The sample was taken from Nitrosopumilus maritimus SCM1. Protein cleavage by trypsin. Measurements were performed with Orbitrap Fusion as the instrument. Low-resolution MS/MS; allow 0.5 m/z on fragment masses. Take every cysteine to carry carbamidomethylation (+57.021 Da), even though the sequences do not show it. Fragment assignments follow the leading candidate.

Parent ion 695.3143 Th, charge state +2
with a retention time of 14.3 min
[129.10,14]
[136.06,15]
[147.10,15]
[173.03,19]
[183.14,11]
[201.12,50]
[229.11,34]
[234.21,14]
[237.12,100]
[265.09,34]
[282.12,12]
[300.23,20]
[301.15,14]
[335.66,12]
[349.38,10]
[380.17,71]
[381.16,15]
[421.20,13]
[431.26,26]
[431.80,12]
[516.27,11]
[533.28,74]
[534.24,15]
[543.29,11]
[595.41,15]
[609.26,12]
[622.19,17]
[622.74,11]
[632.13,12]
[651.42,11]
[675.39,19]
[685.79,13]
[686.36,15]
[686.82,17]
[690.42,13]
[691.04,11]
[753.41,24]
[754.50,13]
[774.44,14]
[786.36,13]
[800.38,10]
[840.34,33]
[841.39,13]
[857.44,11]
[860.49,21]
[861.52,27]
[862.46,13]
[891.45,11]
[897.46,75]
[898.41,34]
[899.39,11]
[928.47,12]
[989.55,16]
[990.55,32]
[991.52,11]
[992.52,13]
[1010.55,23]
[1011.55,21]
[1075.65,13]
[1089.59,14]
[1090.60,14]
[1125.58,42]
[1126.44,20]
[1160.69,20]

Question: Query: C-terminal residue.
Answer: Lysine, K.

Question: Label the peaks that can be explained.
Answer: 129.10: y1-18; 136.06: Imm-Y; 147.10: y1; 234.21: y2; 237.12: a2; 265.09: b2; 380.17: b3; 381.16: b3 13C; 516.27: y5-17; 533.28: y5; 534.24: y5 13C; 686.36: precursor-18^2; 753.41: y7; 754.50: y7 13C; 840.34: y8; 841.39: y8 13C; 857.44: b8; 897.46: y9; 898.41: y9 13C; 992.52: y10-18; 1010.55: y10; 1125.58: y11; 1126.44: y11 13C

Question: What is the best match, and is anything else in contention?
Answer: TYDLGSGYPSDSK
Match probability: 99%